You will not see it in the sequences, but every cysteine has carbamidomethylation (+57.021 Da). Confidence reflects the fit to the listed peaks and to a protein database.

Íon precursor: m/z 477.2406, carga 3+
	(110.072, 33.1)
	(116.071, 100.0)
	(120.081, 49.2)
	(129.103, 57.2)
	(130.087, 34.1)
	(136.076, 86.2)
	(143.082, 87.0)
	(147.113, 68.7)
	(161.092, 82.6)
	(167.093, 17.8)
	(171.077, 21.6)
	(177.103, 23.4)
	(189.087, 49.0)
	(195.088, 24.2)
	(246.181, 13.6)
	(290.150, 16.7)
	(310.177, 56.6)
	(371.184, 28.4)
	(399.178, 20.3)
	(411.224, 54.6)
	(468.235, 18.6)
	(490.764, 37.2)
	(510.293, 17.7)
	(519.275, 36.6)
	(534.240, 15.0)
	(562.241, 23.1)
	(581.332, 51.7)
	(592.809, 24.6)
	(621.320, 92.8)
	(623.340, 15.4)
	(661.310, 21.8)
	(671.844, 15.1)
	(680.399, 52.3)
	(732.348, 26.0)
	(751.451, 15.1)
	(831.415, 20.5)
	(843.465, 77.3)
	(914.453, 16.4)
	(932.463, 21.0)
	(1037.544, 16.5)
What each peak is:
- 147.113: y1 +K
- 310.177: y2 +Y
- 411.224: y3 +T
- 510.293: y4 +V
- 581.332: y5 +A
- 680.399: y6 +V
- 843.465: y7 +Y
- 490.764: y8 2+ +H
- 1037.544: y9 +G
- 519.275: y9 2+
- 592.809: y10 2+ +F
- 621.320: y11 2+ +G
- 671.844: y12 2+ +T
- 189.087: b2 +ST
- 129.103: y1-H2O
- 130.087: y1-NH3
- 171.077: b2-H2O
- 161.092: a2
- 167.093: int(GH-CO)
- 195.088: int(GH)
- 399.178: int(GFGH)
- 110.072: imm H
- 120.081: imm F
- 136.076: imm Y
ID: STGFGHYVAVTYK
Chance of being right: 95%
PTMs: none | Molecular formula: C67H96N16O19 | Monoisotopic mass: 1428.7038 Da | Error: -2.7 ppm | Intensity explained: 70% | Backbone bonds with an ion: 12 of 12 | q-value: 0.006 | From protein: Outer membrane protein OmpK (VC_2305, Q9KPR1) | Location: 283-295 | Protein's organism: Vibrio cholerae | Neutral mass: 1428.700 Da | Order not fixed by the main ion series: none

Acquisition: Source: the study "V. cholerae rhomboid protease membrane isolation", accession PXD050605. The origin of the sample is Vibrio cholerae O1 biovar El Tor str. N16961. Sample details: strain: N16961; material: membrane fraction; fraction: gel band 10. The proteins underwent trypsin digestion. Instrument = Orbitrap Fusion Lumos.